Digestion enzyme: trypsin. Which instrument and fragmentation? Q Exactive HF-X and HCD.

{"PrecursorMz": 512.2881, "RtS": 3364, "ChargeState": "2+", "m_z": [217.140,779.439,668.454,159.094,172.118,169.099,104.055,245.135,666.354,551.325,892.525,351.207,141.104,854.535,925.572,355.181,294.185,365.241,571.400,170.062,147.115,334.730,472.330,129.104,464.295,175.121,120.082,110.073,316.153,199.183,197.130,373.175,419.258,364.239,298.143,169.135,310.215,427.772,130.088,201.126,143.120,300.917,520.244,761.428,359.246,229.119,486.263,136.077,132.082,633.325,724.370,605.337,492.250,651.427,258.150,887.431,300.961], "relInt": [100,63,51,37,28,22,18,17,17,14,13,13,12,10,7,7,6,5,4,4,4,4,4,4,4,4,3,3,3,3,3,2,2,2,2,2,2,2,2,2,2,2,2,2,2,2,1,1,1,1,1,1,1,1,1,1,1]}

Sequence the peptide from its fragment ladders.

The neutral mass calculated from the precursor m/z 512.2881 and charge 2+ is 1022.562 Da.

y ladder (C-terminus first), start = water + proton (19.018):
y1 147.115: +128.097 = K
y2 294.185: +147.070 = F
y3 351.207: +57.022 = G
y4 464.295: +113.088 = L/I
y5 551.325: +87.030 = S
y6 666.354: +115.029 = D
y7 779.439: +113.085 = L/I
y8 892.525: +113.086 = L/I
Step from the last y ion to MH+: 131.04 = M

Match = MILDSLGFK, mass (calc.) = 1022.547 Da. The masses do not tell L from I, so that choice is not read from the ladders.

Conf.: 0.99
Assigned peaks: {"104.055": "Imm-M", "120.082": "Imm-F", "129.104": "y1-H2O", "130.088": "y1-NH3", "147.115": "y1", "201.126": "int(SL)", "217.140": "a2", "229.119": "int(LD)", "245.135": "b2", "258.150": "int(SLG)", "294.185": "y2", "298.143": "int(LDS-H2O)", "316.153": "int(LDS)", "351.207": "y3", "373.175": "int(DSLG)", "464.295": "y4", "551.325": "y5", "666.354": "y6", "761.428": "y7-H2O", "779.439": "y7", "892.525": "y8"}